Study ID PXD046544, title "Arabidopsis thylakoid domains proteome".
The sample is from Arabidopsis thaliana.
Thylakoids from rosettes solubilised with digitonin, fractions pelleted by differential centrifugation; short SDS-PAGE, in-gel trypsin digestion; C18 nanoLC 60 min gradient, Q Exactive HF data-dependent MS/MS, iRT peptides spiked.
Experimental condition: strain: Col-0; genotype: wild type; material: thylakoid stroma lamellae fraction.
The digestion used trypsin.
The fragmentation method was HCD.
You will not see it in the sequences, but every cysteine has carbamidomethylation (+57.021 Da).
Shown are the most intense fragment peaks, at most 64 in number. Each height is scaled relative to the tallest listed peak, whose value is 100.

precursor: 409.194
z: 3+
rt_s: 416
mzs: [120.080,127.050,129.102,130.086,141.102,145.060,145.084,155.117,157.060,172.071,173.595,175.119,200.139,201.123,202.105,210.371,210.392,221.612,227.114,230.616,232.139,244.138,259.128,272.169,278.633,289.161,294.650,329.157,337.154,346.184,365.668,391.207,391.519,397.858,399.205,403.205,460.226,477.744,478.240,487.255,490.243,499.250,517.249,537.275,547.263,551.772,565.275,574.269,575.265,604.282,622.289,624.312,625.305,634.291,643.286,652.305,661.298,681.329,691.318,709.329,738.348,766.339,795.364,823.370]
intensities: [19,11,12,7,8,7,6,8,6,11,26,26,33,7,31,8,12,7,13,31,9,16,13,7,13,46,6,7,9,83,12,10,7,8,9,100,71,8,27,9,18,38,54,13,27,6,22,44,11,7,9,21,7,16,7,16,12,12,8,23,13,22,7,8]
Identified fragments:
y1: 175.119
y2: 289.161
y2++: 145.084
y3: 346.184
y3++: 173.595
y4: 403.205
y4++: 202.105
y5: 460.226
y5++: 230.616
b7: 823.370
y3-NH3: 329.157
y10-NH3++: 547.263
internal GGG: 172.071
Match: DVYMTRGGGNR (prob. 45%)
Precursor neutral mass: 1224.560 Da